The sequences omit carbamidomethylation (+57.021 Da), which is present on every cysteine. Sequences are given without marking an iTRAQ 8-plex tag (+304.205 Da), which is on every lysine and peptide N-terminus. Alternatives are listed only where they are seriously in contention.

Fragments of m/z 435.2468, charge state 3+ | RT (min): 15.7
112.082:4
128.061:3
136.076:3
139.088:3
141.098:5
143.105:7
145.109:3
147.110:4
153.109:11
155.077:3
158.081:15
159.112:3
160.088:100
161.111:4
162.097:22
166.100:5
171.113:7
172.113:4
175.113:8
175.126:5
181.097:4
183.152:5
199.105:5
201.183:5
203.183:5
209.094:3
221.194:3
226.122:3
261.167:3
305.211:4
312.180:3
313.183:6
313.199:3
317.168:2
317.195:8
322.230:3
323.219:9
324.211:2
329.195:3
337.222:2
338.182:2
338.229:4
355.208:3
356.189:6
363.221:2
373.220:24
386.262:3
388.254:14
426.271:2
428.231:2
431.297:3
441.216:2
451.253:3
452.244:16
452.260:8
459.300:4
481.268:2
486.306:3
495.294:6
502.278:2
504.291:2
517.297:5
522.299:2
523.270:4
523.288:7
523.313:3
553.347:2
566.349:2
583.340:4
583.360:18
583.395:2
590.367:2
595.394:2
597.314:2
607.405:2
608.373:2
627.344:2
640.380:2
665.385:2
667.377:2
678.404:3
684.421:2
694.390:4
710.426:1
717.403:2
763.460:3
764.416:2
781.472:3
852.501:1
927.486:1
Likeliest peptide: M[+15.9949]APTPIPTR (confident)
Molecular formula: C50[13C]7H98N15[15N]O16S
Precursor error: -6.7 ppm
Explained intensity: 18%
Backbone bonds with an ion: 5 of 8
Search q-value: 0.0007
From protein: Drebrin (Dbn1, Q9QXS6)
Species: Mus musculus
Measured neutral mass: 1302.719 Da
Order taken from the database: P3-T4, P7-R9
Interpreted peaks: 373.220 y(3), 486.306 y(4), 583.360 y(5), 781.472 y(7), 852.501 y(8), 452.244 b(1), 523.288 b(2), 355.208 y(3)-H2O, 356.189 y(3)-NH3, 667.377 y(6)-NH3, 763.460 y(7)-H2O, 495.294 a(2)

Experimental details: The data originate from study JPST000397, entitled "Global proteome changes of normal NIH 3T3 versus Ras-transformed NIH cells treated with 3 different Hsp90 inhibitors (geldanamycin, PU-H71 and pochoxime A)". The analysed material came from Mus musculus. Conditions of this sample: material: cultured fibroblast cells; time: 24 h treatment; medium: DMEM with 10% fetal bovine serum; mixed in run: normal NIH-3T3 and Ras-transformed NIH-3T3 cells treated with vehicle (DMSO), geldanamycin, PU-H71 or pochoxime A. Protein cleavage by trypsin. Spectra were acquired on TripleTOF 5600.